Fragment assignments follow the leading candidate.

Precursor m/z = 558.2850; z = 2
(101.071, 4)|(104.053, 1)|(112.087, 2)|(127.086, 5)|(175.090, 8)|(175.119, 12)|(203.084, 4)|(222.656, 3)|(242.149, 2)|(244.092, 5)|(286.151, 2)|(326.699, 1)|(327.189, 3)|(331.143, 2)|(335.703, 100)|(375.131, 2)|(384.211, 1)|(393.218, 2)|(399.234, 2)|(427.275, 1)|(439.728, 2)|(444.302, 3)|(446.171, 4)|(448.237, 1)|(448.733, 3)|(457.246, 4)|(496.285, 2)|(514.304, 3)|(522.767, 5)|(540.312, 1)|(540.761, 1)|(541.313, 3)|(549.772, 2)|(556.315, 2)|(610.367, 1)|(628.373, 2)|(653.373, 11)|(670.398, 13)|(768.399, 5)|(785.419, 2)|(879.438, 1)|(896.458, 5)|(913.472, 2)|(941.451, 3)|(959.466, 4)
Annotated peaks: 175.12 y1; 444.30 y3; 670.40 y5; 335.70 y5++; 785.42 y6; 393.22 y6++; 457.25 y7++; 522.77 y8++; 203.08 b2; 331.14 b3; 446.17 b4; 941.45 b8; 427.28 y3-NH3; 556.32 y4-NH3; 653.37 y5-NH3; 326.70 y5-H2O++; 327.19 y5-NH3++; 768.40 y6-NH3; 384.21 y6-H2O++; 896.46 y7-NH3; 448.24 y7-H2O++; 448.73 y7-NH3++; 175.09 a2; 549.77 prec-NH3++; 244.09 int(QD); 375.13 int(MQD); 399.23 int(ELR); 496.29 int(PELR); 101.07 imm Q; 104.05 imm M; 112.09 imm R-NH3
Top candidate: AMQDPELRR
Match confidence: confident, 99%
Not ruled out: none in contention
Modifications: none; Calculated mass: 1114.5553 Da; Protein's organism: Akkermansia muciniphila; Measured neutral mass: 1114.555 Da; Residues the ladder does not order: P5-E6, L7-R8

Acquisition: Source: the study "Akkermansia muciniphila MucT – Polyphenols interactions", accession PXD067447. Taxon: Akkermansia muciniphila ATCC BAA-835. The sample: strain: MucT (ATCC BAA-835); material: cells; medium: basal medium; treatment: vehicle control; time: 21 h. The peptides come from proteins digested with trypsin. Acquired on Orbitrap Exploris 480 with HCD.